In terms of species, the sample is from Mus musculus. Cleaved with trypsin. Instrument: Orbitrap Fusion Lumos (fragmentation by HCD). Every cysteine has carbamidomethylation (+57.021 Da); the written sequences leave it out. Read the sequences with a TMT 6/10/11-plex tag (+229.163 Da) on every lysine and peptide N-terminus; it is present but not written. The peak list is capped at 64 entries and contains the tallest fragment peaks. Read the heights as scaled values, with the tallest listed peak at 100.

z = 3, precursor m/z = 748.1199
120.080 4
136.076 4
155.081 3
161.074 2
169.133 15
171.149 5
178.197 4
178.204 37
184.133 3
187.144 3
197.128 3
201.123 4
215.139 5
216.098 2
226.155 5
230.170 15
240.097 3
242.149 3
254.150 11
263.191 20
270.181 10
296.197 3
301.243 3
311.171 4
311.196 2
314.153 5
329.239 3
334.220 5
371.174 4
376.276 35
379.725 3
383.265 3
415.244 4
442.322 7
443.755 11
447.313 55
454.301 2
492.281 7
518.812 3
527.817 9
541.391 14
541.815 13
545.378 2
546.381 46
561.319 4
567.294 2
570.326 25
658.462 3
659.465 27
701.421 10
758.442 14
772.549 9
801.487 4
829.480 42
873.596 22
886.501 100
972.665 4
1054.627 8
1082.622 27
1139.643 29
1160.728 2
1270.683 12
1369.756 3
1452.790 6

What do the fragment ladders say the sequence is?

The precursor has m/z 748.1199 and charge 3+, which gives a neutral mass of 2241.338 Da.

The y series is read from the C-terminus and starts from water plus a proton (19.018):
y1 376.276: +357.258 = K(+229.16)
y2 447.313: +71.037 = A
y3 546.381: +99.068 = V
y4 659.465: +113.084 = L/I
y5 772.549: +113.084 = L/I
y6 873.596: +101.047 = T
y7 972.665: +99.069 = V
y9 1160.728: +188.063 = a gap consistent with G + M, or S + T
Last y -> MH+ (whole peptide): 1081.62 = residues left unassigned

b-ion series, N-terminus onward, starting at 1.007 (a proton):
b1 329.239: +328.232 = V with the terminal +229.16
b2 442.322: +113.083 = L/I
b3 541.391: +99.069 = V
b4 701.421: +160.030 = C(+57.02)
b5 758.442: +57.021 = G
b6 829.480: +71.038 = A
b7 886.501: +57.021 = G
b9 1082.622: +196.121 = a gap consistent with P + V
b10 1139.643: +57.021 = G
b11 1270.683: +131.040 = M
b12 1369.756: +99.073 = V

That gives VLVCGAG{196.121}GMVTLLVAK; these steps do not settle the rest. Any L could be I.

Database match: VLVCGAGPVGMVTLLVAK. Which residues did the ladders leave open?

196.121 Da is PV, whose residues add up to 196.121.
Its calculated mass is 2241.336 Da, and the precursor gives 2241.338.

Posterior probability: 99%
Ions assigned: 886.50 b7; 447.31 y2; 546.38 y3; 829.48 b6; 376.28 y1; 1139.64 b10; 659.47 y4; 1082.62 b9; 873.60 y6; 169.13 int. PV-CO; 230.17 intact tag; 758.44 b5; 541.39 b3; 1270.68 b11; 254.15 int. GPV; 701.42 b4; 772.55 y5; 1054.63 a9; 442.32 b2; 1452.79 b13-H2O; 215.14 int. TL; 311.17 int. GPVG; 201.12 int. VT; 972.67 y7; 801.49 a6; 1369.76 b12; 197.13 int. PV; 187.14 int. TL-CO; 155.08 int. GP; 301.24 a1; 329.24 b1; 1160.73 y9